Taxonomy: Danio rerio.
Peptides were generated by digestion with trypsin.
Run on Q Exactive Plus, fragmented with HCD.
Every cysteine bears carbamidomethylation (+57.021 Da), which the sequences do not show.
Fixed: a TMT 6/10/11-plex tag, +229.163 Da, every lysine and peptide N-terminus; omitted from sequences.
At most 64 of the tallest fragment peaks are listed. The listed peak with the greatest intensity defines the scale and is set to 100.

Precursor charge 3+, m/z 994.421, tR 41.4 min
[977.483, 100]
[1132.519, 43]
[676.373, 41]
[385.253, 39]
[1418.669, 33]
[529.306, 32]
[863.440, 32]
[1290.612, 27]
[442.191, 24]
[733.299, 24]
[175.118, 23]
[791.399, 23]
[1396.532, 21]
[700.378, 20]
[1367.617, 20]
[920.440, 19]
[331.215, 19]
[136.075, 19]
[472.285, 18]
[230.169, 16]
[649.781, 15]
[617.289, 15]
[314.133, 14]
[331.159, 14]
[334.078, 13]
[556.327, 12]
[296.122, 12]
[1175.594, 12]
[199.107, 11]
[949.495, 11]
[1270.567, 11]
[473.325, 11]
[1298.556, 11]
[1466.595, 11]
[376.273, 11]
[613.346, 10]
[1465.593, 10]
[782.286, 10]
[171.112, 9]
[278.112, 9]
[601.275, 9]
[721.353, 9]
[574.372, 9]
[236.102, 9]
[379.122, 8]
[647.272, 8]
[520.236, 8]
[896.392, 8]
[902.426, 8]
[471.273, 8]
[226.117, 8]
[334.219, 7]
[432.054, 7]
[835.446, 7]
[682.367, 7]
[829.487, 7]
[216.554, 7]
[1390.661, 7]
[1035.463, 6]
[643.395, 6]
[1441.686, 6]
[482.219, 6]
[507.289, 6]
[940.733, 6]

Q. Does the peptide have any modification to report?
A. The answer is yes: phosphorylation on S13 and phosphorylation on S14.

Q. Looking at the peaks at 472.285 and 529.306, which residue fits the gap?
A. The two peaks differ by 57.021; this matches glycine (G), residue mass 57.021.

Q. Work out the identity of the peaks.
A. imm(Y) 136.075, int(PT-CO) 171.112, y1 175.118, int(PT) 199.107, int(PQ) 226.117, whole tag 230.169, int(YN) 278.112, int(PTD-H2O) 296.122, int(PTD) 314.133, b1 331.215, y3 385.253, int(PS[+79.9663]S[+79.9663]) 432.054, int(PTDQ) 442.191, y4 472.285, y5 529.306, b3 556.327, y11-H3PO4(2+) 601.275, b4 613.346, int(PQGSYN) 647.272, y6 676.373, b5-H2O 682.367, b5 700.378, y13-H3PO4(2+) 733.299, y13(2+) 782.286, y7 791.399, a6 835.446, b6 863.440, y8-H2O 902.426, y8 920.440, b7 977.483, y9 1035.463, y10 1132.519, b10 1290.612, b11 1418.669, y13-H3PO4 1465.593, y13-H3PO4 M+1 1466.595

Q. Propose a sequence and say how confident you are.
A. TPQGSYNPTDQPS[+79.9663]S[+79.9663]PDEDFGSPLR
Probability correct: 99%